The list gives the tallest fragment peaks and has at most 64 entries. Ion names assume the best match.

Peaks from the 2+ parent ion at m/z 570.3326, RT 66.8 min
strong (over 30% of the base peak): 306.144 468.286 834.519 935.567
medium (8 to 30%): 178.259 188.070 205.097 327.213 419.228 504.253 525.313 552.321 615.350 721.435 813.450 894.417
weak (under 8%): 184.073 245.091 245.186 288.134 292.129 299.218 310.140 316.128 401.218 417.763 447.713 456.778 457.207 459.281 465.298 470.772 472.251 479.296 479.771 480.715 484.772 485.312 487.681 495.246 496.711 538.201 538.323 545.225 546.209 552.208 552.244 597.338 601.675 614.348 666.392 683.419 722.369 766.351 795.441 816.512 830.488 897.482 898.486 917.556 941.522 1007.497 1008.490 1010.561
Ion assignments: 205.097 is y1 | 288.134 is y2-H2O | 299.218 is a3 | 306.144 is y2 | 327.213 is b3 | 401.218 is y3-H2O | 417.763 is b8^2 | 419.228 is y3 | 459.281 is b9-H2O^2 | 468.286 is b9^2 | 525.313 is b5 | 597.338 is y5-H2O | 615.350 is y5 | 721.435 is b7 | 795.441 is y7-H2O | 813.450 is y7 | 816.512 is b8-H2O | 834.519 is b8 | 917.556 is b9-H2O | 935.567 is b9
Matches:
- RAVPTPVITW | 99%
Mods: none
Elemental formula: C54H86N14O13
Calculated monoisotopic mass: 1138.6499 Da
Backbone bonds with an ion: 5 of 9
From protein: Insulin-like growth factor-binding protein-like 1 (IGFBPL1, Q8WX77)
Location: 179-188
Protein's organism: Homo sapiens
Precursor neutral mass: 1138.651 Da
Stretches of unproven order: R1-V3, P4-T5, P6-V7

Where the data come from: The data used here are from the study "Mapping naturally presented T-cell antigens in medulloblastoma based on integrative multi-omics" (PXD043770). Source species: Homo sapiens. Tissue lysed in CHAPS buffer; HLA-I (W6/32) and HLA-II (Tü39/L243) immunoaffinity purification, TFA elution, ultrafiltration; some ZipTip C18 desalted, others direct injection; label-free DDA on Orbitrap Fusion Lumos. Recorded for this sample: material: brain tumor tissue; clinical group: medulloblastoma; extract: HLA class I immunoprecipitation (W6/32). Protease treatment was omitted before the peptides were measured. MS instrument: Orbitrap Fusion Lumos | fragmentation: CID.